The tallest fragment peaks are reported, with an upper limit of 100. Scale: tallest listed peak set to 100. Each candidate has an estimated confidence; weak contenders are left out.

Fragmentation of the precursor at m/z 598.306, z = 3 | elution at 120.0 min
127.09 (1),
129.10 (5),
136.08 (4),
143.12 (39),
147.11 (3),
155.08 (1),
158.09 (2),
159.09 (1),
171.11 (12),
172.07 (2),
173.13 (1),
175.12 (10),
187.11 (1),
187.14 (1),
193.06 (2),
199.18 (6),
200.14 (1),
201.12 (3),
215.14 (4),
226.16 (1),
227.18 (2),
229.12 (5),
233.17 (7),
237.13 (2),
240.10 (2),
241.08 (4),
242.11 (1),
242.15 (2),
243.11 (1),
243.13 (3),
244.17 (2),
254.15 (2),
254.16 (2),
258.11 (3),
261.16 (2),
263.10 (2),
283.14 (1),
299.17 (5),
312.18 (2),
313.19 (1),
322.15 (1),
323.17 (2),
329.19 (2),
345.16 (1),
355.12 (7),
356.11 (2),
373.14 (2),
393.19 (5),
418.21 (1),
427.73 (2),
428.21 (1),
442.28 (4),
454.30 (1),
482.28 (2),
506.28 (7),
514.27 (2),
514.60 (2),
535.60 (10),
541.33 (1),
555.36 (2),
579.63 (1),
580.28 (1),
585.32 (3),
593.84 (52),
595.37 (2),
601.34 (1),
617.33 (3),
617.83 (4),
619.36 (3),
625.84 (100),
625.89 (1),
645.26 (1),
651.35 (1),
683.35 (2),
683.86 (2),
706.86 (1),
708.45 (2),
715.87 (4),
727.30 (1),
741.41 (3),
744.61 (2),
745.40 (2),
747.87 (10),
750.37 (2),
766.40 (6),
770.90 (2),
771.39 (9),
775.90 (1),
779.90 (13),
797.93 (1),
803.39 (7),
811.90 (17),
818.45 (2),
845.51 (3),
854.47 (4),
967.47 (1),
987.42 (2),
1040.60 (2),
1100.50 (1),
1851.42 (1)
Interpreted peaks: {"136.08": "imm. Y", "143.12": "a2", "158.09": "y1-17", "171.11": "b2", "175.12": "y1", "199.18": "int(LL-28)", "227.18": "int(LL)", "240.10": "int(QE-18)", "242.15": "int(LQ)", "254.16": "int(PR)", "258.11": "int(QE)", "299.17": "b3", "322.15": "y2", "329.19": "y3-64", "355.12": "int(QED-18)", "373.14": "int(QED)", "393.19": "y3", "428.21": "b4", "442.28": "y4-64", "506.28": "y4", "555.36": "y5-64", "593.84": "y10-64^2", "617.33": "y10-17^2", "617.83": "y10-17^2 isotope", "619.36": "y5", "625.84": "y10^2", "651.35": "y11-64^2", "683.35": "y11^2", "683.86": "y11^2 isotope", "715.87": "y12-64^2", "745.40": "int(PRYSQL)", "747.87": "y12^2", "779.90": "y13-64^2", "803.39": "y13-17^2", "811.90": "y13^2"}
Candidate: GLQEDPRYSQLLAM[+15.9949]R
Est. probability: 99%
Molecular formula: C76H125N23O25S
Intensity explained: 69%
Bonds covered: 9 of 14
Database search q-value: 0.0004
Source protein: ATP-dependent helicase brm (brm, P25439)
Protein positions: 152-166
Organism: Drosophila melanogaster
Residues the ladder does not order: G1-L2, P6-Q10

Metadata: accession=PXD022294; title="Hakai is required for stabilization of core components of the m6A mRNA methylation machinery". The sample was taken from Drosophila melanogaster. Sample details: strain: S2R+; material: cells; genotype: control knockdown (lacZ dsRNA). For digestion, trypsin was used. Spectra were recorded on Q Exactive Plus using HCD fragmentation.